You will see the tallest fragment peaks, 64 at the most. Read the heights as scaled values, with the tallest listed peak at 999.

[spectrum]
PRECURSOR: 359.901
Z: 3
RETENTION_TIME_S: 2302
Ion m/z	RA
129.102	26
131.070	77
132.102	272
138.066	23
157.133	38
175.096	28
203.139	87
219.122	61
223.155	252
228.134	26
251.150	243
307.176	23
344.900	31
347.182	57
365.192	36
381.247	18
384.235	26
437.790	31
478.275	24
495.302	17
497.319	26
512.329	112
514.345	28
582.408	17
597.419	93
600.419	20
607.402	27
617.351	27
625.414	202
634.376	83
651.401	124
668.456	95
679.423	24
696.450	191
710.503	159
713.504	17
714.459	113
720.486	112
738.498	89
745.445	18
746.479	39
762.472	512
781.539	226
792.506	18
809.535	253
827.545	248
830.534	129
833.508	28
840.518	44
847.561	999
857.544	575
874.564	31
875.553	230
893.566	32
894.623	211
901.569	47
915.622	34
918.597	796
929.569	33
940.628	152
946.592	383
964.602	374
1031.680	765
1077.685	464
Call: HLNLRKIAL
ID confidence: confident, 99%
Mods: none
Calculated mass: 1076.6818 Da
Bond coverage: 8 of 8
Peaks accounted for:
ion	m/z
y1	132.102
y2	203.139
a2	223.155
b2	251.150
b3-H2O	347.182
b3	365.192
NLR internal	384.235
b4	478.275
LNLR internal	497.319
NLRK internal	512.329
y5	600.419
b5-NH3	617.351
b5	634.376
y6	713.504
b6-NH3	745.445
b6	762.472
y7	827.545
a7	847.561
b7-H2O	857.544
b7	875.553
a8	918.597
b8-NH3	929.569
y8	940.628
b8	946.592
precursor	1077.685

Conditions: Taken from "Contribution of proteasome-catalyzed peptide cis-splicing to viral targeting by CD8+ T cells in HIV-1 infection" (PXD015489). The sample was taken from Homo sapiens. Conditions of this sample: strain: C8166; material: T cell line cells; treatment: HIV-1 IIIB infection; extract: HLA class I-bound peptides (W6/32 immunoprecipitation). Sample preparation did not include digestion with a protease. MS used: Orbitrap Fusion Lumos.